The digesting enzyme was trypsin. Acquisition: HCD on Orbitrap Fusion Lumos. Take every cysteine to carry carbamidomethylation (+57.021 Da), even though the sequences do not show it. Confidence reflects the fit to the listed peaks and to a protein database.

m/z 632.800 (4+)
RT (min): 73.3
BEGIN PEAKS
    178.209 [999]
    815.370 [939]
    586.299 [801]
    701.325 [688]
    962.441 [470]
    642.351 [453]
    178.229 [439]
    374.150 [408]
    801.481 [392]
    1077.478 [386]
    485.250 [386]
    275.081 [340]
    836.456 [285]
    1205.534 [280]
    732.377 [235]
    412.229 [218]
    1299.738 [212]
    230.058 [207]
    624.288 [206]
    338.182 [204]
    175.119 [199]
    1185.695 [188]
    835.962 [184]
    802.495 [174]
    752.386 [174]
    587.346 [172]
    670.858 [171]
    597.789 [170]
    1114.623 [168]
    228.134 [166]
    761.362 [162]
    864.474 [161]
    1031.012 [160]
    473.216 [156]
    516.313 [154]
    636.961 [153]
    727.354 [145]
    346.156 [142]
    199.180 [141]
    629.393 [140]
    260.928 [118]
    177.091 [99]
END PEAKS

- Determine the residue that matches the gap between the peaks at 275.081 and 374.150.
  A gap of 99.069 fits valine (V), residue mass 99.068.

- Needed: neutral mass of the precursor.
  Applying (m/z − 1.00728) × 4 yields 2527.171 Da.

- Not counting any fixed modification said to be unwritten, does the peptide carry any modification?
  Affirmative: a diglycine remnant of ubiquitin on K9.

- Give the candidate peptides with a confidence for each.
  CNVVPHFNK[+114.0429]IQDFNDTFYR - very high

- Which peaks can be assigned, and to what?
  815.370 is y6; 586.299 is y4; 701.325 is y5; 962.441 is y7; 374.150 is b3; 1077.478 is y8; 485.250 is y3; 275.081 is b2; 1205.534 is y9; 338.182 is y2; 175.119 is y1; 473.216 is b4; 346.156 is a3